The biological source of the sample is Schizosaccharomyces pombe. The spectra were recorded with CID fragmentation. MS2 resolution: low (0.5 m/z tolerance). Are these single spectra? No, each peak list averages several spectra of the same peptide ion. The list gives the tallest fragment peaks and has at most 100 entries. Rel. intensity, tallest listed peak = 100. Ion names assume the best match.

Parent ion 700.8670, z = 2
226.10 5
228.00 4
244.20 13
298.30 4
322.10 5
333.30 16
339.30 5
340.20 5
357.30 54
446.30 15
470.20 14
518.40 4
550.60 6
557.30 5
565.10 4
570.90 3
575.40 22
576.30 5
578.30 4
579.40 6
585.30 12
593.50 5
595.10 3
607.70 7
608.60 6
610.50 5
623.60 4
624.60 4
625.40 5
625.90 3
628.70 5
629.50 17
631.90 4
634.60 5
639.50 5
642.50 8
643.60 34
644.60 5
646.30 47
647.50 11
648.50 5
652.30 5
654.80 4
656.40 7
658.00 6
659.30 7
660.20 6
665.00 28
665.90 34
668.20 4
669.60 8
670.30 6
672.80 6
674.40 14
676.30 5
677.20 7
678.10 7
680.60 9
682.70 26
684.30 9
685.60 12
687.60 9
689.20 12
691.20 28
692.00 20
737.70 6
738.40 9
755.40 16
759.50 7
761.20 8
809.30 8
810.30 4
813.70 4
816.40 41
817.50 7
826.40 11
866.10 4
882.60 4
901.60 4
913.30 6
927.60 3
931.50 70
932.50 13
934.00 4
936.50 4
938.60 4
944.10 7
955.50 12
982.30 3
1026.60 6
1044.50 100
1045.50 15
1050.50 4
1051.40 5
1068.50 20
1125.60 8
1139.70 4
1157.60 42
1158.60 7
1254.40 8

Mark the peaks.
226.10 = b2-H2O, 244.20 = b2, 333.30 = y3, 339.30 = b3-H2O, 357.30 = b3, 446.30 = y4, 470.20 = b4, 575.40 = y5, 576.30 = y5 isotope, 585.30 = b5, 642.50 = b6, 646.30 = y6, 738.40 = b7-NH3, 755.40 = b7, 759.50 = y7, 816.40 = y8, 817.50 = y8 isotope, 826.40 = b8, 931.50 = y9, 932.50 = y9 isotope, 955.50 = b9, 1026.60 = y10-H2O, 1044.50 = y10, 1045.50 = y10 isotope, 1050.50 = b10-H2O, 1068.50 = b10, 1125.60 = b11, 1139.70 = y11-H2O, 1157.60 = y11, 1158.60 = y11 isotope

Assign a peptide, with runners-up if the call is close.
NEIIDGLAEIGEK [near certain]

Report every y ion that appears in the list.
y3, y4, y5, y6, y7, y8, y9, y10 and y11.

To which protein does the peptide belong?
Probable glutamine--fructose-6-phosphate aminotransferase [isomerizing] (SPBC12C2.11, Q09740), residues 520 to 532.

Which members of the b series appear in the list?
b2, b3, b4, b5, b6, b7, b8, b9, b10 and b11.

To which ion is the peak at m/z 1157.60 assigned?
You are looking at y11 at m/z 1157.60, which corresponds to the last 11 residues (IIDGLAEIGEK), charge 1+.